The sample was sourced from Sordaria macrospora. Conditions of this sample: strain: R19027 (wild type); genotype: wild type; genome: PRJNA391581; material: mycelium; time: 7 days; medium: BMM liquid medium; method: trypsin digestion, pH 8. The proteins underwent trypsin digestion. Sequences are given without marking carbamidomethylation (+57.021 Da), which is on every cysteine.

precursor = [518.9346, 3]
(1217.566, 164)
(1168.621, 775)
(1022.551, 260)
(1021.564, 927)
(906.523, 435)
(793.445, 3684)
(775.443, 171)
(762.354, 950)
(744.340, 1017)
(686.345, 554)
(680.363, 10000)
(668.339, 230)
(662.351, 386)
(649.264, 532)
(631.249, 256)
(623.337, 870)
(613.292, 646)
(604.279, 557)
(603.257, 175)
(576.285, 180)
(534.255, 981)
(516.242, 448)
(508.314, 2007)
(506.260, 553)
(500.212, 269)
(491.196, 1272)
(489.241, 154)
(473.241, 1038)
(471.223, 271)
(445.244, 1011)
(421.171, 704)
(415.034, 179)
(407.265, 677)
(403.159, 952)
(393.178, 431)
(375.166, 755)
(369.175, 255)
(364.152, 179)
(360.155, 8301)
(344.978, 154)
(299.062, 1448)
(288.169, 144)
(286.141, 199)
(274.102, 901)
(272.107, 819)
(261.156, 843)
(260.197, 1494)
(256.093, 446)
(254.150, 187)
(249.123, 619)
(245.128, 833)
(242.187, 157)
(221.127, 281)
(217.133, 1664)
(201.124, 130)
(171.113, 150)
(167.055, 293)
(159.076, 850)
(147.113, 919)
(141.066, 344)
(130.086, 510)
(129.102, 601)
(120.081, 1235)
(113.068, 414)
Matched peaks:
m/z 147.113: y1 +K
m/z 260.197: y2 +L
m/z 407.265: y3 +F
m/z 508.314: y4 +T
m/z 623.337: y5 +D
m/z 680.363: y6 +G
m/z 793.445: y7 +L
m/z 906.523: y8 +I
m/z 1021.564: y9 +D
m/z 1168.621: y10 +F
m/z 159.076: b2 +GT
m/z 649.264: b6
m/z 762.354: b7 +I
m/z 129.102: y1-H2O
m/z 130.086: y1-NH3
m/z 242.187: y2-H2O
m/z 662.351: y6-H2O
m/z 775.443: y7-H2O
m/z 141.066: b2-H2O
m/z 272.107: b3-H2O
m/z 631.249: b6-H2O
m/z 744.340: b7-H2O
m/z 171.113: int(LG)
m/z 217.133: int(PF-CO)
m/z 221.127: int(TF-CO)
m/z 245.128: int(PF)
m/z 249.123: int(TF)
m/z 256.093: int(GDT-H2O)
m/z 274.102: int(GDT)
m/z 286.141: int(LGD)
m/z 360.155: int(PFD)
m/z 364.152: int(DTF)
m/z 421.171: int(GDTF)
m/z 473.241: int(PFDI)
m/z 491.196: int(MPFD)
m/z 120.081: imm F
Likeliest peptide: GTMPFDILGDTFLK - 0.99
Monoisotopic mass: 1553.7800 Da
Precursor mass error: +1.3 ppm
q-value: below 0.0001
Neutral mass: 1553.782 Da
Order taken from the database: G1-T2, M3-P4